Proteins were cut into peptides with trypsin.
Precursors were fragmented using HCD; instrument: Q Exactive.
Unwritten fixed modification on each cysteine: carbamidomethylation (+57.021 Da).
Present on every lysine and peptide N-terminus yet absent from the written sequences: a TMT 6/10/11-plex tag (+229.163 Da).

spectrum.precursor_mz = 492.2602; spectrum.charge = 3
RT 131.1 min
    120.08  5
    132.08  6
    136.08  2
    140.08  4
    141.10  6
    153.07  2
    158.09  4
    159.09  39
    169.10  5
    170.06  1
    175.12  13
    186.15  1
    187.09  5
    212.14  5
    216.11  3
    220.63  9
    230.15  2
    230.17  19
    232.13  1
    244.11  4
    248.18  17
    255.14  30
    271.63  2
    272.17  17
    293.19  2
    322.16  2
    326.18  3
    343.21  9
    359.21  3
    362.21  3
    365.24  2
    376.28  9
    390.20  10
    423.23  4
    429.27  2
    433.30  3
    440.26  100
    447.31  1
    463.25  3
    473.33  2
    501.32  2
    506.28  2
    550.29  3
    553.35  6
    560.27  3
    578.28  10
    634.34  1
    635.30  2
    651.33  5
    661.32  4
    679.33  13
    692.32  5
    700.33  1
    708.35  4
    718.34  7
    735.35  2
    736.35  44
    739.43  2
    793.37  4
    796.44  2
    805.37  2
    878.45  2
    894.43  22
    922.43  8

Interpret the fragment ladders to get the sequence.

In neutral form, the 3+ precursor at m/z 492.2602 has a mass of 1473.759 Da.

Series: y; read from: C-terminus; start: water plus a proton (19.018):
y1 175.12: +156.10 = R
y2 272.17: +97.05 = P
y3 343.21: +71.04 = A
y4 440.26: +97.05 = P
y5 553.35: +113.09 = L/I
y6 739.43: +186.08 = W
y7 796.44: +57.01 = G
Intact peptide (MH+) less the final y ion: 678.33 = an open gap

The b series is read from the N-terminus and starts from a proton (1.007):
b1 390.20: +389.19 = C(+57.02) with the terminal +229.16
b3 578.28: +188.08 = a gap, perhaps G + M, or S + T
b4 679.33: +101.05 = T
b5 736.35: +57.02 = G
b6 922.43: +186.08 = W

From these steps alone: C[188.08 Da]TGWLPAPR. Mass does not tell L from I, so L stands for either.

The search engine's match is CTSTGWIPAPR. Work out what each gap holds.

188.08: TS, 188.080 by calculation
Peptide mass: 1473.760 Da (calculated).

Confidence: firm, 99%
Explained peaks: 141.10 PA-CO internal, 158.09 y1-NH3, 159.09 imm. W, 169.10 PA internal, 175.12 y1, 216.11 GW-CO internal, 220.63 y4 2+, 230.17 tag ion, 244.11 GW internal, 255.14 y2-NH3, 272.17 y2, 326.18 y3-NH3, 343.21 y3, 362.21 a1, 390.20 b1, 423.23 y4-NH3, 440.26 y4, 463.25 a2, 550.29 a3, 553.35 y5, 560.27 b3-H2O, 578.28 b3, 651.33 a4, 661.32 b4-H2O, 679.33 b4, 708.35 a5, 718.34 b5-H2O, 736.35 b5, 739.43 y6, 796.44 y7, 894.43 a6, 922.43 b6